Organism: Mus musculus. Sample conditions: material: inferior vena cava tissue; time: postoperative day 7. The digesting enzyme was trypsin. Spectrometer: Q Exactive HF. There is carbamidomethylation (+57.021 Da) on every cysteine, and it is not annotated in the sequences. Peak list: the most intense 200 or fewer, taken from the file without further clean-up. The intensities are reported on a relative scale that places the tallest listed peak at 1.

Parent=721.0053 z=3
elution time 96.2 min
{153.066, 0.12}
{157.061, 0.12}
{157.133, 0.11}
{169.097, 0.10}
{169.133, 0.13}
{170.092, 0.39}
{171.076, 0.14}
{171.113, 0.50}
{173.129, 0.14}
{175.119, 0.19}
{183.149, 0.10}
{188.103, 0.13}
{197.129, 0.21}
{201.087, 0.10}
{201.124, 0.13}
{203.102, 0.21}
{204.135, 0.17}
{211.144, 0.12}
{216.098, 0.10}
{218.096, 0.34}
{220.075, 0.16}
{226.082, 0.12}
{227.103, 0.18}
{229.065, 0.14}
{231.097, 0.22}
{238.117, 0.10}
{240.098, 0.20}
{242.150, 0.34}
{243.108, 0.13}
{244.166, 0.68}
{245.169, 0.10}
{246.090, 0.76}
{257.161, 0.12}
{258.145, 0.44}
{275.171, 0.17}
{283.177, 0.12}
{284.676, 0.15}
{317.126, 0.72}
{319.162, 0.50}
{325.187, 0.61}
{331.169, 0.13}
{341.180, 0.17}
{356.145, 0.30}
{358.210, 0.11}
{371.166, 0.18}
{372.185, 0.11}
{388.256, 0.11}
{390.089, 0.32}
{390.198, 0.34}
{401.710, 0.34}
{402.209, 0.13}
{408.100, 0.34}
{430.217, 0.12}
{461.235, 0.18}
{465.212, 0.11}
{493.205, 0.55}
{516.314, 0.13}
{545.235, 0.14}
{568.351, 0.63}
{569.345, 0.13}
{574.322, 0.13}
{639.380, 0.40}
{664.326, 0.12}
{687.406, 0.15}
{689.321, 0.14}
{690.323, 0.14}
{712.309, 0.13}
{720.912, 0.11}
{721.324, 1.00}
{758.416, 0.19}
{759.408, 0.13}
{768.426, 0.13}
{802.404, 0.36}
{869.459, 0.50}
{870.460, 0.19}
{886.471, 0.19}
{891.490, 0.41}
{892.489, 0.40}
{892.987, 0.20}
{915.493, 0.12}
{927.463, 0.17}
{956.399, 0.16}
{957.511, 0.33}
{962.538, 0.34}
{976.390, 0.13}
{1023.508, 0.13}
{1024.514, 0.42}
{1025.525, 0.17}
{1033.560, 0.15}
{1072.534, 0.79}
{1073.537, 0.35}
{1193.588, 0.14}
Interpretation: NMALDMGNEIDAQNQQIQK [99%]
PTMs: none
Mass error: +0.1 ppm
Cleavages seen: 12 of 18
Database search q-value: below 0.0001
From protein: Synaptosomal-associated protein 23 (Snap23, O09044)
Protein positions: 167-185
Measured neutral mass: 2159.994 Da
Order taken from the database: N1-M2, M6-E9, N14-Q15, Q18-K19
Annotation: y_2 (275.171), y_3 (388.256), y_4 (516.314), y_6 (758.416), y_7 (886.471), y_8 (957.511), y_9 (1072.534), b_2 (246.090), b_3 (317.126), b_4 (430.217), b_5 (545.235), b_9 (976.390), y_2-18 (257.161), y_2-17 (258.145), y_7-17 (869.459), b_2-17 (229.065), a_2 (218.096), internal QNQ (371.166), y_7-17 isotope (870.460), y_9 isotope (1073.537)